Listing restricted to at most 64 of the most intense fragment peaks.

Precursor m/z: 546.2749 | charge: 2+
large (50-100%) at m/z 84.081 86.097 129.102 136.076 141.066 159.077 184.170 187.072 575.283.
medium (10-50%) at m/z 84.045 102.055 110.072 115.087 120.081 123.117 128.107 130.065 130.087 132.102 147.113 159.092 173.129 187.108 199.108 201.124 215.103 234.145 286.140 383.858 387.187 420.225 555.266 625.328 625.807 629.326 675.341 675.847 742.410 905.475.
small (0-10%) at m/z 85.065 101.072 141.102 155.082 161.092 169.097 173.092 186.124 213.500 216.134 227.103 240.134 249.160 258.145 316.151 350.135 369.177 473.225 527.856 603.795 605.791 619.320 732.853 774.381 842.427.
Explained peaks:
| m/z | ion |
|---|---|
| 132.102 | y1 +L |
| 473.225 | y4 +PED |
| 629.326 | y5 +R |
| 742.410 | y6 +L |
| 905.475 | y7 +Y |
| 187.072 | b2 +GE |
| 350.135 | b3 +Y |
| 619.320 | b5 +LR |
| 159.077 | a2 |
| 84.045 | imm(E-H2O) |
| 86.097 | imm(L/I) |
| 102.055 | imm(E) |
| 136.076 | imm(Y) |
Candidate: GEYLRPEDL
Match probability: 0.99
Other candidates: nothing close
Elemental formula: C48H74N12O17
Calculated mass: 1090.5295 Da
Precursor error: +5.3 ppm
Share of listed intensity explained: 31%
Protein: Ankyrin-2 (ANK2, Q01484)
Protein positions: 859-867
Species: Homo sapiens
Precursor neutral mass: 1090.535 Da

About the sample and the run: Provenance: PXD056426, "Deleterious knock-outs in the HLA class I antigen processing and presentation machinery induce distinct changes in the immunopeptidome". The origin of the sample is Homo sapiens. Sample conditions: strain: HAP1; material: cultured cells; extract: HLA class I immunopeptides (W6/32 immunoprecipitation). No digest: the peptides were measured without adding a protease. Spectra were recorded on Q Exactive HF using HCD fragmentation.